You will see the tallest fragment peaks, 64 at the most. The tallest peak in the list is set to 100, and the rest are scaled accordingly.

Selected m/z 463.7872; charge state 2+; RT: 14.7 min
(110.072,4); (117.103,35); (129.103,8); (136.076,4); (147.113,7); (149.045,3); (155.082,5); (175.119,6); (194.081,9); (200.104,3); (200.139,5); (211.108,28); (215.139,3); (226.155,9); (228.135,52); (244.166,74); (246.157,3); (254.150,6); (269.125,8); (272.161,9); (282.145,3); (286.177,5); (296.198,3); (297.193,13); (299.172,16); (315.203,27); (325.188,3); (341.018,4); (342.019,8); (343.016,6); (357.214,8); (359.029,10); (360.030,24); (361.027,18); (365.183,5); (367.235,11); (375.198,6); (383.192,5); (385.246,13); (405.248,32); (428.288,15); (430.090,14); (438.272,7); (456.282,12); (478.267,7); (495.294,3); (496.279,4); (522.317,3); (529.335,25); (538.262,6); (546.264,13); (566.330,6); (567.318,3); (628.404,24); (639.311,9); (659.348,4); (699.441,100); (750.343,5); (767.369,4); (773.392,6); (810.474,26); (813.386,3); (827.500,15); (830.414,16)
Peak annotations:
- y7, 699.441
- y2, 244.166
- b2, 228.135
- y8-H2O^2, 405.248
- b2-NH3, 211.108
- y3, 315.203
- y8-NH3, 810.474
- y5, 529.335
- y6, 628.404
- b3, 299.172
- y8, 827.500
- y4, 428.288
- internal AVTL, 385.246
- y3-H2O, 297.193
- y2-H2O, 226.155
- internal AVT, 272.161
- y1-H2O, 129.103
- y1, 147.113
- internal AVT-H2O, 254.150
- a2, 200.139
- internal TLA, 286.177
- internal TL, 215.139
- internal QA, 200.104
- b3-NH3, 282.145
Candidate: VQAVTLAPK 99%
Modified residues: none
Elemental formula: C42H75N11O12
Matched intensity: 62%
Backbone bonds with an ion: 8 of 8
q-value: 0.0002
Protein match: Outer membrane protein OmpA (VC_2213, H9L4R9)
Order not shown by the fragments: none
Another precursor seems to contribute: HKELIQTYAER (3+), giving y1 175.119, y3 375.198, y4 538.262, y5 639.311, y6 767.369

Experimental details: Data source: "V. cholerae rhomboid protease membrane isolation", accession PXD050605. Organism of origin: Vibrio cholerae O1 biovar El Tor str. N16961. Proteolysis: trypsin. The instrument used was Orbitrap Fusion Lumos.